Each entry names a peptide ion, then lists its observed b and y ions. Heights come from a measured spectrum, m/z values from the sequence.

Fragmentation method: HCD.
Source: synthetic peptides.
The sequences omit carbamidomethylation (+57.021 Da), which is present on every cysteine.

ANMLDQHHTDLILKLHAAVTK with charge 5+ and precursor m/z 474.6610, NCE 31
147.1128; 7764 = y1+
186.0873; 7412 = b2+
248.1605; 4897 = y2+
313.6847; 2477 = y6++
317.1278; 947 = b3+
347.2289; 2203 = y3+
370.2267; 1440 = y7++
418.2660; 2317 = y4+
434.2742; 2571 = y8++
474.9608; 1454 = y13+++
489.3031; 3716 = y5+
490.8162; 5645 = y9++
566.3334; 3066 = y15+++
603.9003; 2488 = y11++
626.3621; 6538 = y6+
647.3619; 10000 = y17+++
685.0566; 5938 = y18+++
711.9376; 2568 = y13++
739.4461; 4309 = y7+
780.4670; 2583 = y14++
867.5411; 2086 = y8+
980.6251; 1238 = y9+

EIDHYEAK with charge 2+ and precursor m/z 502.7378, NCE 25
147.1128; 6021 = y1+
218.1499; 9204 = y2+
243.1339; 1368 = b2+
324.1610; 982 = y5++
347.1925; 828 = y3+
381.6745; 4199 = y6++
438.2165; 2917 = y7++
510.2558; 2939 = y4+
647.3148; 3816 = y5+
658.2831; 936 = b5+
762.3417; 10000 = y6+
787.3257; 6587 = b6+
858.3629; 3374 = b7+

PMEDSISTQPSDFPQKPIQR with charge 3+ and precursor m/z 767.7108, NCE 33
175.1190; 2023 = y1+
229.1005; 4810 = b2+
257.1608; 235 = y4++
303.1775; 707 = y2+
358.1431; 3167 = b3+
433.7640; 3757 = y7++
473.1701; 4546 = b4+
507.2982; 3521 = y8++
513.3143; 10000 = y4+
560.2021; 2917 = b5+
564.8116; 389 = y9++
608.3276; 620 = y10++
641.4093; 2593 = y5+
656.8541; 7046 = y11++
673.2861; 1220 = b6+
720.8834; 359 = y12++
760.3182; 650 = b7+
769.4679; 1611 = y6+
771.4072; 587 = y13++
814.9232; 2410 = y14++
861.3658; 276 = b8+
866.5207; 9541 = y7+
871.4652; 505 = y15++
914.9813; 399 = y16++
972.4947; 712 = y17++
989.4244; 630 = b9+
1013.5891; 3962 = y8+
1037.0160; 546 = y18++
1102.5363; 366 = y19++
1128.6160; 1209 = y9+
1215.6481; 1273 = y10+
1288.5361; 257 = b12+
1312.7008; 8706 = y11+
1440.7594; 408 = y12+
1541.8070; 340 = y13+
1628.8391; 575 = y14+

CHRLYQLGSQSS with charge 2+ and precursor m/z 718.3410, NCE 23
106.0499; 96 = y1+
193.0819; 919 = y2+
298.0968; 1586 = b2+
321.1405; 1238 = y3+
408.1725; 571 = y4+
429.7056; 858 = b6++
454.1979; 1094 = b3+
465.1940; 2042 = y5+
486.2476; 1271 = b7++
514.7584; 1932 = b8++
558.2744; 2053 = b9++
567.2820; 2072 = b4+
578.2780; 2355 = y6+
622.3036; 9531 = b10++
638.3256; 252 = y11++
665.8197; 10000 = b11++
706.3366; 1240 = y7+
730.3453; 2981 = b5+
858.4039; 4402 = b6+
869.4000; 555 = y8+
971.4880; 5972 = b7+
982.4840; 397 = y9+
1028.5094; 2739 = b8+
1115.5415; 2067 = b9+
1138.5851; 1288 = y10+
1243.6001; 816 = b10+

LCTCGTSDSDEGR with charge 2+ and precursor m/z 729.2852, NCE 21
232.1404; 711 = y2+
274.1220; 6353 = b2+
361.1830; 773 = y3+
375.1697; 1370 = b3+
476.2100; 412 = y4+
535.2003; 1082 = b4+
563.2420; 1046 = y5+
592.2218; 396 = b5+
592.7278; 2529 = y11++
672.7432; 3938 = y12++
678.2689; 831 = y6+
693.2695; 395 = b6+
765.3010; 2394 = y7+
866.3486; 1062 = y8+
895.3284; 347 = b8+
923.3701; 3872 = y9+
1083.4008; 3242 = y10+
1097.3875; 492 = b10+
1184.4484; 10000 = y11+
1226.4301; 372 = b11+

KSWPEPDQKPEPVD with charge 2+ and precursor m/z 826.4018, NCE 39
134.0448; 268 = y1+
216.1343; 1226 = b2+
233.1132; 1785 = y2+
330.1660; 10000 = y3+
402.2136; 1781 = b3+
459.2086; 339 = y4+
512.7509; 222 = y9++
556.2613; 2032 = y5+
597.3011; 73 = b10++
625.7986; 99 = y11++
684.3563; 885 = y6+
812.4149; 333 = y7+
840.3887; 287 = b7+
927.4418; 153 = y8+
968.4472; 183 = b8+
1024.4945; 860 = y9+
1096.5422; 155 = b9+
1250.5900; 223 = y11+

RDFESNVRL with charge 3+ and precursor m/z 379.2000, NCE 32
132.1019; 3989 = y1+
272.1353; 10000 = b2+
288.2030; 1954 = y2+
387.2714; 2761 = y3+
419.2037; 6646 = b3+
501.3144; 2158 = y4+
548.2463; 2089 = b4+
588.3464; 4131 = y5+

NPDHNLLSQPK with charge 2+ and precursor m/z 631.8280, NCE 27
147.1128; 538 = y1+
212.1030; 1572 = b2+
244.1656; 8994 = y2+
327.1299; 945 = b3+
372.2242; 486 = y3+
402.7036; 154 = b7++
459.2562; 2046 = y4+
464.1888; 1240 = b4+
468.7667; 7368 = y8++
526.2802; 4253 = y9++
572.3402; 1765 = y5+
574.8066; 10000 = y10++
578.2318; 960 = b5+
685.4243; 1469 = y6+
691.3158; 1387 = b6+
799.4672; 3777 = y7+
804.3999; 1881 = b7+
891.4319; 753 = b8+
936.5261; 5298 = y8+
1019.4905; 3252 = b9+
1051.5531; 1758 = y9+

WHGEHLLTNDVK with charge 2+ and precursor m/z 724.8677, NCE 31
147.1128; 4961 = y1+
246.1812; 6401 = y2+
324.1455; 10000 = b2+
381.1670; 1214 = b3+
437.2219; 1197 = b7++
475.2511; 723 = y4+
510.2096; 907 = b4+
563.2986; 715 = y10++
576.2988; 2546 = y5+
602.2807; 3894 = b10++
631.8280; 7290 = y11++
647.2685; 694 = b5+
689.3828; 2028 = y6+
760.3525; 1780 = b6+
802.4669; 2135 = y7+
873.4366; 1282 = b7+
939.5258; 2284 = y8+
1068.5684; 693 = y9+
1125.5898; 7793 = y10+
1203.5542; 3372 = b10+